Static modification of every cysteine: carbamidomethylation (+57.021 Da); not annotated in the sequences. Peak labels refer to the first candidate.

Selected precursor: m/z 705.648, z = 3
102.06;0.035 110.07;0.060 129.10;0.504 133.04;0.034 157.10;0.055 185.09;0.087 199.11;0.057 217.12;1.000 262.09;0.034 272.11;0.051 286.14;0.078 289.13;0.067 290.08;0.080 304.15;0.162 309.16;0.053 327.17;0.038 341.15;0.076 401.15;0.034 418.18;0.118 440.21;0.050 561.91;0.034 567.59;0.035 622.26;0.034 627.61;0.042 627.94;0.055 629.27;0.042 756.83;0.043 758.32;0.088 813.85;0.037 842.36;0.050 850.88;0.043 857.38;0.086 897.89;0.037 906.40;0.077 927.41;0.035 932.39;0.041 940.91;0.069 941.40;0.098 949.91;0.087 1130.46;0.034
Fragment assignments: 217.12 [y2], 304.15 [y3], 418.18 [b3], 941.40 [b16-NH3^2], 758.32 [b6], 949.91 [b16^2], 185.09 [int. SP], 857.38 [b7], 290.08 [int. CE], 286.14 [y3-H2O], 906.40 [b15^2], 341.15 [int. EPN], 940.91 [b16-H2O^2], 289.13 [b2], 110.07 [imm H], 199.11 [y2-H2O], 157.10 [int. SP-CO], 272.11 [b2-NH3], 842.36 [b14^2], 440.21 [int. PNEV], 756.83 [b12^2], 629.27 [b5], 897.89 [b15-NH3^2], 813.85 [b13^2], 102.06 [y1-H2O], 133.04 [imm C(cam)], 401.15 [b3-NH3], 262.09 [int. CE-CO], 1130.46 [y10]
Putative peptide: KCEPNEVKCETHNGQSPT
Match probability: 99%
PTMs: only the fixed ones; Molecular formula: C84H135N27O33S2; Theoretical neutral mass: 2113.9157 Da; Share of listed intensity explained: 76%; Cleavages seen: 11 of 17; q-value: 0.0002; Neutral mass: 2113.922 Da; Order not shown by the fragments: K1-C2, P4-N5, C9-H12, P17-T18

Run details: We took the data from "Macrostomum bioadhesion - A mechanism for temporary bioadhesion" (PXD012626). Species sampled: Macrostomum lignano. The sample: strain: DV1; material: tail tissue; extract: deglycosylated. Digested with Lys-N. Fragment spectra were generated by HCD and measured on Q Exactive.